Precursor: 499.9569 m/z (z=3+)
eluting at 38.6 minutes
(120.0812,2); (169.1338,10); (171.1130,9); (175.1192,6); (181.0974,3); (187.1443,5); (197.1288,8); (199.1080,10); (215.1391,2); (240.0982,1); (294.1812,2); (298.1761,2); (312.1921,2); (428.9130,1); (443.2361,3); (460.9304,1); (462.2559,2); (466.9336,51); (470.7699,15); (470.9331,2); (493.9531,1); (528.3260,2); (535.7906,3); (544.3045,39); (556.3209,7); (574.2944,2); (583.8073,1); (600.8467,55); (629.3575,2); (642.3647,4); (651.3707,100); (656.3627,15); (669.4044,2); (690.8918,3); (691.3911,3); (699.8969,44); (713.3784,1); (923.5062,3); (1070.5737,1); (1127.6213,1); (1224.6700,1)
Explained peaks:
175.1192 y1+
574.2944 y5+
470.7699 y8++
544.3045 y9++
600.8467 y10++
651.3707 y11++
699.8969 y12++
466.9336 y12+++
197.1288 b2+
298.1761 b3+
923.5062 y8-NH3+
462.2559 y8-NH3++
1070.5737 y9-NH3+
535.7906 y9-NH3++
642.3647 y11-H2O++
690.8918 y12-H2O++
169.1338 a2+
493.9531 precursor-H2O+++
171.1130 internal PT-CO
181.0974 internal PT-H2O
187.1443 internal TI-CO
199.1080 internal PT
215.1391 internal TI
294.1812 internal PTI-H2O
312.1921 internal PTI
120.0812 Imm-F
691.3911 y12-H2O++ isotope
Putative peptide: VPTIFPLRGVNER
Confidence: almost certain, 99%
Other possibilities: none
Elemental formula: C68H112N20O18 | Calculated monoisotopic mass: 1496.8463 Da | Intensity explained: 91% | Protein: THAP domain-containing protein 11 (THAP11, Q96EK4) | Position in protein: 76-88 | Protein's organism: Homo sapiens | Precursor neutral mass: 1496.849 Da | Order not fixed by the main ion series: P6-R8, G9-E12

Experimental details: The sample material stems from Homo sapiens. Experimental condition: strain: U2OS; material: cells; method: Q Exactive HF; fraction: F6. enzyme=trypsin. The spectra were recorded with HCD fragmentation.